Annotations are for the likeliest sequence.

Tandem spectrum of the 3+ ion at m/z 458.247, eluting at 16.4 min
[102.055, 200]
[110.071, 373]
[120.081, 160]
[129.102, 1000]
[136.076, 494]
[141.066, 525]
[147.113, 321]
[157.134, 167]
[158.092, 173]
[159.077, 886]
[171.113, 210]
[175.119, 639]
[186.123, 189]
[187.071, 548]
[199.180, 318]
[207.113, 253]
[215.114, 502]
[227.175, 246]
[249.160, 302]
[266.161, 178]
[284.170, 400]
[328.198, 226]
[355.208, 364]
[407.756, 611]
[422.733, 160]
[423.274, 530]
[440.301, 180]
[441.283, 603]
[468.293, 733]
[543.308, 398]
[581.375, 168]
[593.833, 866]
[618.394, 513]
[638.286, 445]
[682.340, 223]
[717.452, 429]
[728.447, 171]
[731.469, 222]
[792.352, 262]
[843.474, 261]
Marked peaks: 147.113 = y1 +K; 284.170 = y2 +H; 355.208 = y3 +A; 468.293 = y4 +L; 581.375 = y5 +I; 728.447 = y6 +F; 843.474 = y7 +D; 543.308 = y10^2 +GGK; 593.833 = y11^2 +T; 187.071 = b2 +GE; 792.352 = b8; 129.102 = y1-H2O; 266.161 = y2-H2O; 159.077 = a2; 102.055 = immonium E; 110.071 = immonium H; 120.081 = immonium F
Call: GETGGKDFILAHK
Conf.: 0.99
PTMs: none
Intensity explained: 47%
Backbone bonds with an ion: 9 of 12
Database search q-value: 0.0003
Termini: one end was not made by the enzyme

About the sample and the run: Organisms in this study: Cellulophaga lytica and Pseudosulfitobacter pseudonitzschiae. The sample: material: cells from agar colonies; medium: RMAR agar (1.2% agar). The protease here was trypsin. Instrument used: Orbitrap Exploris 480. Fragmentation used: HCD.